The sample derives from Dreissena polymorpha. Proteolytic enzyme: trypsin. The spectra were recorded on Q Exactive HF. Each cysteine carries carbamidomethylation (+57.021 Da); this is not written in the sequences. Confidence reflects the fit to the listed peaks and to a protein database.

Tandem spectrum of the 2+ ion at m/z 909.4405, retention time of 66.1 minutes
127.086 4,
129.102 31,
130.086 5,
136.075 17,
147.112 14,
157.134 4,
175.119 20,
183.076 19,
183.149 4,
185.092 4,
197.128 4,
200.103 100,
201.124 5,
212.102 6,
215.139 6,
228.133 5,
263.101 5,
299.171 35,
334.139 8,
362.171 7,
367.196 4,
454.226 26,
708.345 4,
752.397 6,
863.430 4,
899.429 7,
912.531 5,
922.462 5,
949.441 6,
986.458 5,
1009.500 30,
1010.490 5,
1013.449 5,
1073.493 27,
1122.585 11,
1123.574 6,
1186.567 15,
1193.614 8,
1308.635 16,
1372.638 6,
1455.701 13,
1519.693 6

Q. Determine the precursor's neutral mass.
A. 1816.866 Da [(m/z − 1.00728) × 2].

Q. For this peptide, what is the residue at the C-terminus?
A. K, that is, lysine.

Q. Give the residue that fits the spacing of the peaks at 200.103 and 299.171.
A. The step is 99.068; valine (V) has residue mass 99.068 and matches it.

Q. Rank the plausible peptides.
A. AQVFDALSSM[Oxidation]ANISGYK [99%]

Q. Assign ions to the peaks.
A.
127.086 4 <?>,
129.102 31 <y1-H2O+>,
130.086 5 <y1-NH3+>,
136.075 17 <immonium Y>,
147.112 14 <y1+>,
157.134 4 <?>,
175.119 20 <?>,
183.076 19 <b2-NH3+>,
183.149 4 <?>,
185.092 4 <?>,
197.128 4 <?>,
200.103 100 <b2+>,
201.124 5 <internal-LS>,
212.102 6 <?>,
215.139 6 <?>,
228.133 5 <internal-QV>,
263.101 5 <internal-FD>,
299.171 35 <b3+>,
334.139 8 <internal-FDA>,
362.171 7 <internal-VFD>,
367.196 4 <y3+>,
454.226 26 <y4+>,
708.345 4 <?>,
752.397 6 <y7+>,
863.430 4 <?>,
899.429 7 <y8+>,
912.531 5 <?>,
922.462 5 <y9-CH4SO+>,
949.441 6 <?>,
986.458 5 <y9+>,
1009.500 30 <?>,
1010.490 5 <?>,
1013.449 5 <?>,
1073.493 27 <y10+>,
1122.585 11 <?>,
1123.574 6 <?>,
1186.567 15 <y11+>,
1193.614 8 <y12-CH4SO+>,
1308.635 16 <y13-CH4SO+>,
1372.638 6 <y13+>,
1455.701 13 <y14-CH4SO+>,
1519.693 6 <y14+>

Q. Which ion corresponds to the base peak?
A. The annotation at m/z 200.103 is b2+, which stands for the first 2 residues (AQ), charge 1+.